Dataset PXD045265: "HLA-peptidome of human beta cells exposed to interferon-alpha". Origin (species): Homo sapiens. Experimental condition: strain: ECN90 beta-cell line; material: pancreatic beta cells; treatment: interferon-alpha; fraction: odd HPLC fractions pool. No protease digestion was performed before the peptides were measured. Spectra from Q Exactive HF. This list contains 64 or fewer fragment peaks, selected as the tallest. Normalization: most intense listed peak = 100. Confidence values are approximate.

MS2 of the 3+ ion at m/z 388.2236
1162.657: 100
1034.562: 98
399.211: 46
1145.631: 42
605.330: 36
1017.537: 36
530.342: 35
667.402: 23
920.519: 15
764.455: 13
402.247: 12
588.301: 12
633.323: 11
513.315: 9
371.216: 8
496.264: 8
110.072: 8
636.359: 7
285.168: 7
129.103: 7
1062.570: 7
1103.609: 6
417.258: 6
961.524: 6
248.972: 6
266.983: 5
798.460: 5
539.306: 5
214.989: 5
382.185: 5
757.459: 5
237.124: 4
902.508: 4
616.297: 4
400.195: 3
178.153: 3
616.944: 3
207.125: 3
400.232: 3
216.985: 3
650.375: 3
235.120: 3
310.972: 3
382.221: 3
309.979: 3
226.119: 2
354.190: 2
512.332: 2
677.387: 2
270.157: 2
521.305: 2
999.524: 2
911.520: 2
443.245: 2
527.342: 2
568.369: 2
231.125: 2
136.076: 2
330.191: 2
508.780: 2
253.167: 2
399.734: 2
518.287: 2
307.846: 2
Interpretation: RQNPHLRNK (very strong)
Formula: C48H83N21O13
Theoretical neutral mass: 1161.6479 Da
Error: +0.9 ppm
Backbone bonds with an ion: 7 of 8
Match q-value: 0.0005
Stretches of unproven order: R1-Q2
Fragment matches: 110.072 [H immonium]; 129.103 [y1-H2O+]; 285.168 [b2+]; 371.216 [a3+]; 382.185 [b3-NH3+]; 382.221 [precursor-H2O+++]; 399.211 [b3+]; 400.232 [y3-NH3+]; 417.258 [y3+]; 443.245 [b7-NH3++]; 496.264 [b4+]; 508.780 [b8++]; 512.332 [y4-H2O+]; 513.315 [y4-NH3+]; 530.342 [y4+]; 605.330 [a5+]; 616.297 [b5-NH3+]; 633.323 [b5+]; 650.375 [y5-NH3+]; 667.402 [y5+]; 764.455 [y6+]; 902.508 [b7+]; 999.524 [b8-NH3+]; 1162.657 [precursor+]